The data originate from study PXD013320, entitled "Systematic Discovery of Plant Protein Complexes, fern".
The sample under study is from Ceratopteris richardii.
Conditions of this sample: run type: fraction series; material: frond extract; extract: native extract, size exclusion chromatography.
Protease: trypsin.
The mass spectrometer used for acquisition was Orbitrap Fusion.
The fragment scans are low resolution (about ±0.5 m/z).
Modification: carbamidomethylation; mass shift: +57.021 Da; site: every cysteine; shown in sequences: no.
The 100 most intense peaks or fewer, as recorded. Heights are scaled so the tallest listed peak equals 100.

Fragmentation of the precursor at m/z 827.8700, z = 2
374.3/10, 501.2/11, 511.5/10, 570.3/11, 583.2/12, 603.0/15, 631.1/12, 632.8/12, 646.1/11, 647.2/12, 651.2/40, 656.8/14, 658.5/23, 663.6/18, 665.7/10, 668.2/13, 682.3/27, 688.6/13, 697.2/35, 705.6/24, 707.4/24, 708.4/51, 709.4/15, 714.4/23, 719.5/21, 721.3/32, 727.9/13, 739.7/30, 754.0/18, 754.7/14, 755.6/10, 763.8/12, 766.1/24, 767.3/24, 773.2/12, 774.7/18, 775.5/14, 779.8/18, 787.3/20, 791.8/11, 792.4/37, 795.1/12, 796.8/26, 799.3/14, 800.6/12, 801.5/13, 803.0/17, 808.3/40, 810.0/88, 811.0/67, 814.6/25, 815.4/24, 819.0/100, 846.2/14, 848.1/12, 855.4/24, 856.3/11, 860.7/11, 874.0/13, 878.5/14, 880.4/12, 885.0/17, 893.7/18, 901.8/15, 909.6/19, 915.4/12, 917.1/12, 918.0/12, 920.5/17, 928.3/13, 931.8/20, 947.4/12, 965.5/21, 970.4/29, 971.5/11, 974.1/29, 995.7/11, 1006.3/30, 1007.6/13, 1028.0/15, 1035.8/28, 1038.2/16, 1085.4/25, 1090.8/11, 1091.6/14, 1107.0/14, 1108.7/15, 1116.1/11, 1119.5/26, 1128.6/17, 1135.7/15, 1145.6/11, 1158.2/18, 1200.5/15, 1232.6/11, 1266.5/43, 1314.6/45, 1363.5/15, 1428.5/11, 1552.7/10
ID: LNLNDDDFGGTSSSGR
Estimated confidence: high
PTMs: none
Molecular formula: C66H103N21O29
Monoisotopic mass: 1653.7231 Da
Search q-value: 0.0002
Source protein: GPN-loop GTPase (KP509_06G059000, A0A8T2UP37)
Residues: 16-31
Organism: Ceratopteris richardii
Measured neutral mass: 1653.725 Da
Assignments: 570.3 b5+, 651.2 y7+, 668.2 b6-NH3+, 708.4 y8+, 709.4 y8+ iso1, 714.4 y14++, 819.0 p-H2O++, 855.4 y9+, 856.3 y9+ iso1, 947.4 b8+, 970.4 y10+, 971.5 y10+ iso1, 1085.4 y11+, 1145.6 b11-NH3+, 1200.5 y12+, 1314.6 y13+